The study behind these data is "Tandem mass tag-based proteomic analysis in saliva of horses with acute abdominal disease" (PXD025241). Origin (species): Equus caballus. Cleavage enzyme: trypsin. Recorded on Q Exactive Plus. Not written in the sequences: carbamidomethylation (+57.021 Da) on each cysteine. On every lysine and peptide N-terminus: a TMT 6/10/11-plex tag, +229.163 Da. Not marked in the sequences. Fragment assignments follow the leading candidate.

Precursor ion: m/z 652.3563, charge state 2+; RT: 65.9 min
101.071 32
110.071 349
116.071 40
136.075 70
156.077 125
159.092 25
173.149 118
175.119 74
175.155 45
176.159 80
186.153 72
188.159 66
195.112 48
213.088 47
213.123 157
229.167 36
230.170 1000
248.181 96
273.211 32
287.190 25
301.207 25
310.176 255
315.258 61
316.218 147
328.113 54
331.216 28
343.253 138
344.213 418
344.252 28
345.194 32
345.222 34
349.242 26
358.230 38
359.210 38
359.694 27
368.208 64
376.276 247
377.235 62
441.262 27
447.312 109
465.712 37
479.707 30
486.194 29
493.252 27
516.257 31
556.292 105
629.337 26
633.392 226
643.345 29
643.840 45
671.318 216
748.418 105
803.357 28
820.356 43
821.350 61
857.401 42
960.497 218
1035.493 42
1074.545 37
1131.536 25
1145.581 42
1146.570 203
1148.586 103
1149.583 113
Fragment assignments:
376.28,y1
447.31,y2
633.39,y3
748.42,y4
960.50,y6
344.21,b1
441.26,b2
556.29,b3
671.32,b4
857.40,b5
316.22,a1
643.35,parent-H2O^2
643.84,parent-NH3^2
328.11,internal PDD
159.09,imm W
230.17,cleaved tag
Possible identities:
1. NPDDWAK 0.98
Modifications: only the fixed ones
Theoretical neutral mass: 1302.6974 Da
Share of listed intensity explained: 48%
Bonds covered: 6 of 6
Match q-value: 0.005
Measured neutral mass: 1302.698 Da